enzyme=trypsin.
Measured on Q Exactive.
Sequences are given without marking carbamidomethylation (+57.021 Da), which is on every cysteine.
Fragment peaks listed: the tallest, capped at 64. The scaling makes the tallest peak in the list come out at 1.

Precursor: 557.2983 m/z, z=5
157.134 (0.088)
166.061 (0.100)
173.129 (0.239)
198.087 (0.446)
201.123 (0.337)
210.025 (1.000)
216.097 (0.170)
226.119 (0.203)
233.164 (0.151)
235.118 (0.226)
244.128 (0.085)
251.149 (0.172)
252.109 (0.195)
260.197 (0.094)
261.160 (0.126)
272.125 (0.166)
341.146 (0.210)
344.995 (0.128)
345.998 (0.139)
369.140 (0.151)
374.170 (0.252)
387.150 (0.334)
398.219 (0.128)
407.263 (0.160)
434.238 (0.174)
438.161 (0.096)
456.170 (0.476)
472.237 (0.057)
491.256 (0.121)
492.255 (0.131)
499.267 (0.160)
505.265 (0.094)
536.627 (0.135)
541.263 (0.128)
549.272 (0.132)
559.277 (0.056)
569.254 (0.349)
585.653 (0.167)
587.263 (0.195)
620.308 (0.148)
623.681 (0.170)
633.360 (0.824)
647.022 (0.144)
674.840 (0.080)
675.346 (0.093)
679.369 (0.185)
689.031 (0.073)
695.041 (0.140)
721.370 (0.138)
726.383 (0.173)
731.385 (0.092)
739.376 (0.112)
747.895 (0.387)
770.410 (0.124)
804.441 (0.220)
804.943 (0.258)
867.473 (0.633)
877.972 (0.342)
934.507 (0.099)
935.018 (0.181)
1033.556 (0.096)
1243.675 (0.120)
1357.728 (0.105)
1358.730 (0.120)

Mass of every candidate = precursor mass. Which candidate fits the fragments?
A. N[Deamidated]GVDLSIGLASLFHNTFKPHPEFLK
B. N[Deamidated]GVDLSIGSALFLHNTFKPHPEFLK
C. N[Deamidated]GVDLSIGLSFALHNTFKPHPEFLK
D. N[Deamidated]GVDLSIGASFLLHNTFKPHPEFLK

Option B. Per candidate, the matched b and y ions number 16 for A, 20 for B, 16 for C and 17 for D.

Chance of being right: 0.95
Labelled peaks:
y5: 633.360
y7: 867.473
internal NT-H2O: 198.087
y12++: 747.895
b6-H2O: 569.254
y14++: 877.972
internal LS: 201.123
b4: 387.150
y13++ isotope: 804.943
internal PEF: 374.170
internal LS-CO: 173.129
internal PH: 235.118
y13++: 804.441
b6: 587.263
internal HN: 252.109
y11++: 679.369
y7++: 434.238
internal LH: 251.149
internal NT: 216.097
y14+++: 585.653
b3: 272.125
y3: 407.263
internal LF-CO: 233.164
b4-H2O: 369.140
y16+++: 647.022
y18+++: 695.041
internal PHPEFL: 721.370
y13+++: 536.627
internal FLH: 398.219
internal LF: 261.160
y6: 770.410
y10: 1243.675
y11 isotope: 1358.730
y11: 1357.728
y15++: 934.507
y18-NH3++: 1033.556
y2: 260.197
a3: 244.128